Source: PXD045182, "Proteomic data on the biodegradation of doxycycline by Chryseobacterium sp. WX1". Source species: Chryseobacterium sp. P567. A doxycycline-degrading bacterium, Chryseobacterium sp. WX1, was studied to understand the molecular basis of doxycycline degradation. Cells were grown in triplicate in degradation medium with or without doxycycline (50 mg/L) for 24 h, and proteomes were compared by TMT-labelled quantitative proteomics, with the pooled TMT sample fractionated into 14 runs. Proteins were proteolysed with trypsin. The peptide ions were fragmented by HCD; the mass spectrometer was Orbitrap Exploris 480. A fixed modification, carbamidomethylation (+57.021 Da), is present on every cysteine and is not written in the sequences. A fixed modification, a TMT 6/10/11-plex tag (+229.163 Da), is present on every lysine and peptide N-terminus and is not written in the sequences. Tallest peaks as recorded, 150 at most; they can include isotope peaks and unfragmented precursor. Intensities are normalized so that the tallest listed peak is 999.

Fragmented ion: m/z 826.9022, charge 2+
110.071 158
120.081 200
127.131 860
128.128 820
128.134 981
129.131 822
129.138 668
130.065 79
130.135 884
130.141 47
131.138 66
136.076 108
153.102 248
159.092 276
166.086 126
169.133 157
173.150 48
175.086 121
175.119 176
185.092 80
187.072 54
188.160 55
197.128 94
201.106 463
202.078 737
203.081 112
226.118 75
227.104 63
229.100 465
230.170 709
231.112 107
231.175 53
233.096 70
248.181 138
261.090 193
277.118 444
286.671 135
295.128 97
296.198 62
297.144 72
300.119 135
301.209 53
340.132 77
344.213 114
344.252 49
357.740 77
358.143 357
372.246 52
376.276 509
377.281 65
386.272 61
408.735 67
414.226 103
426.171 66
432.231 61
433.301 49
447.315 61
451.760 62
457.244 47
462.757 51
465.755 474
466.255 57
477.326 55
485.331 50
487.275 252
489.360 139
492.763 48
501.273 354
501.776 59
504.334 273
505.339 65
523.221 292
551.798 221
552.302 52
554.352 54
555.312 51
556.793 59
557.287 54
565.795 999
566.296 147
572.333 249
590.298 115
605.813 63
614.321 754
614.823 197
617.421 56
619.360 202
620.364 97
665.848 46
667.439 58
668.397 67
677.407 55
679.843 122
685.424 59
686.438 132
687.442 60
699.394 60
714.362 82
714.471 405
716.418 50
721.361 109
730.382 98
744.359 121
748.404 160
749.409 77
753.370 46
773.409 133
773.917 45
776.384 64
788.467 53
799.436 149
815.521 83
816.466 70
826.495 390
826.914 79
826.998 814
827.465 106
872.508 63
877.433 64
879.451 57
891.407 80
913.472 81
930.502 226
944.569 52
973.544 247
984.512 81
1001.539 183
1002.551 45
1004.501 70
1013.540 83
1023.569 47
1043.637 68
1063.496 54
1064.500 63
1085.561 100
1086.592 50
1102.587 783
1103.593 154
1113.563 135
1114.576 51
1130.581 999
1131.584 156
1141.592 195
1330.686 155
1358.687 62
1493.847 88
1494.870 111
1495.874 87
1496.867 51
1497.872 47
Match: RADLMNAEPMEF - secure
Modifications: only the fixed ones; Chemical formula: C68[13C]4H114N17[15N]O22S2; Calculated monoisotopic mass: 1651.7901 Da; Protein: Beta sliding clamp (dnaN, A0A1Z3W2L5); Position in protein: 186-197; Measured neutral mass: 1651.790 Da
Peaks accounted for:
b(8)++: 565.795
b(8): 1130.581
tag reporter: 128.134
tag reporter: 130.135
tag reporter: 127.131
tag reporter: 129.131
tag reporter: 128.128
a(8): 1102.587
b(9)++: 614.321
intact tag: 230.170
tag reporter: 129.138
b(6)++: 465.755
y(2)-H2O: 277.118
EPM internal: 358.143
b(7)++: 501.273
y(4): 523.221
b(3): 572.333
a(7): 973.544
b(6): 930.502
imm. F: 120.081
b(9)++ isotope: 614.823
b(7): 1001.539
b(8) isotope: 1131.584
a(10): 1330.686
a(8) isotope: 1103.593
b(5)-NH3: 799.436
b(8)++ isotope: 566.296
b(8)-NH3: 1113.563
y(1): 166.086
b(10)++: 679.843
b(11)++: 744.359
y(2): 295.128
b(6)-NH3: 913.472
b(7)-NH3: 984.512
EPM-H2O internal: 340.132
b(5): 816.466
b(4)-NH3: 668.397
tag reporter: 131.138
y(3): 426.171
b(9)-NH3++: 605.813
b(10): 1358.687
b(1): 386.272
b(8)-H2O++: 556.793
b(7)++ isotope: 501.776
b(4): 685.424
b(6)++ isotope: 466.255
b(8)-NH3++: 557.287
a(5): 788.467
intact tag isotope: 231.175
b(8)-NH3 isotope: 1114.576
b(3)-NH3: 555.312
b(7)-NH3++: 492.763
b(6)-NH3++: 457.244
tag reporter: 130.141
b(7) isotope: 1002.551